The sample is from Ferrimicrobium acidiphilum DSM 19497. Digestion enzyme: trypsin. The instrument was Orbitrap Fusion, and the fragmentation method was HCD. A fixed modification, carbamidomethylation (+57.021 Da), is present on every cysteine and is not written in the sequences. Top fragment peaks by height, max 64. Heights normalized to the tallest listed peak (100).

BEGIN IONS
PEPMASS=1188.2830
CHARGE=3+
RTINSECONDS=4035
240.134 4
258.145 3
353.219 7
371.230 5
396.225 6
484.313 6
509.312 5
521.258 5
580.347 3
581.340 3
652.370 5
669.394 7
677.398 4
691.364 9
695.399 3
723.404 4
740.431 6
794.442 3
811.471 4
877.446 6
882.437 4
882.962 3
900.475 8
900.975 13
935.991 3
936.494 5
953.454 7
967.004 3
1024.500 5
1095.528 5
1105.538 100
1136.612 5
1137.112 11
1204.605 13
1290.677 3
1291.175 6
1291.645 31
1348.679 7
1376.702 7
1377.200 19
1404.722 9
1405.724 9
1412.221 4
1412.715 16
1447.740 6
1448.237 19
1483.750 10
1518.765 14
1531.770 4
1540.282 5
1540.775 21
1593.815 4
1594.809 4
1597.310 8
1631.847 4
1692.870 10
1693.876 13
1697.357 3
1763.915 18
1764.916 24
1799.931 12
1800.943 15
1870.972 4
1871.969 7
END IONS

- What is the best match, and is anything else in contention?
  AVSLLNAAAGN(deam)GIAHTMVAPALNLSVPMWGLSGTEK
Probability: 0.90

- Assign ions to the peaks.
  - y5, 521.258
- y7, 691.364
- y8, 877.446
- y10, 1105.538
- y11, 1204.605
- y12, 1291.645
- y13, 1404.722
- y14, 1518.765
- y15, 1631.847
- y17, 1799.931
- y17++, 900.475
- y18, 1870.972
- y18++, 935.991
- y25++, 1290.677
- y27++, 1376.702
- y28++, 1412.221
- y29++, 1447.740
- y31++, 1540.282
- b3, 258.145
- b4, 371.230
- b5, 484.313
- b7, 669.394
- b8, 740.431
- b9, 811.471
- b17, 1593.815
- b18, 1692.870
- b19, 1763.915
- b24++, 1136.612
- y31-NH3++, 1531.770
- b3-H2O, 240.134
- b4-H2O, 353.219
- b6-H2O, 580.347
- b7-NH3, 652.370
- b8-NH3, 723.404
- b9-NH3, 794.442
- internal-PALN, 396.225
- internal-PALNL, 509.312
- y17++ iso1, 900.975
- y18++ iso1, 936.494
- b24++ iso1, 1137.112
- y25++ iso1, 1291.175
- y27++ iso1, 1377.200
- y13 iso1, 1405.724
- y29++ iso1, 1448.237
- b17 iso1, 1594.809
- b18 iso1, 1693.876
- b19 iso1, 1764.916
- y17 iso1, 1800.943
- y18 iso1, 1871.969

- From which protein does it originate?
  Uncharacterized protein (FEAC_24950, A0A0D8FU75), residues 127 to 162.

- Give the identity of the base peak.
  The identity of the m/z 1105.538 peak is y10: the last 10 residues (PMWGLSGTEK), charge 1+.

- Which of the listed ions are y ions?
  y5, y7, y8, y10, y11, y12, y13, y14, y15, y17, y18, y25, y27, y28, y29 and y31.

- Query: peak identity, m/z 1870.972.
  The peak at m/z 1870.972 is the ion y18, which here means the last 18 residues (APALNLSVPMWGLSGTEK), charge 1+.